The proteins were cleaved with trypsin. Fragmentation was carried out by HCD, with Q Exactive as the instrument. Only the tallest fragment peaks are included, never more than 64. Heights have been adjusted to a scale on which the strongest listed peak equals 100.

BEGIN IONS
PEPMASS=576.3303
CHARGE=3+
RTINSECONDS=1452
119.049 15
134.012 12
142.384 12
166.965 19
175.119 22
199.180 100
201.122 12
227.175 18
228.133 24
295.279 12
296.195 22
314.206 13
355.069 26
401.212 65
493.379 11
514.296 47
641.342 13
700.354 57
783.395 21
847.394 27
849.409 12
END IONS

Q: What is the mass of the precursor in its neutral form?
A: 1725.969 Da [(m/z − 1.00728) × 3].

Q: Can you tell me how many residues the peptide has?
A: Its length is 15 residues.

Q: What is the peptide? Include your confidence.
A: LLSIVQLLM[Oxidation]GEIPER [99%]

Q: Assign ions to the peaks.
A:
y(1) 175.119
a(2) 199.180
int(LS) 201.122
b(2) 227.175
int(VQ) 228.133
b(3)-H2O 296.195
b(3) 314.206
y(3) 401.212
y(4) 514.296
y(6) 700.354
y(7)-CH4SO 783.395
y(7) 847.394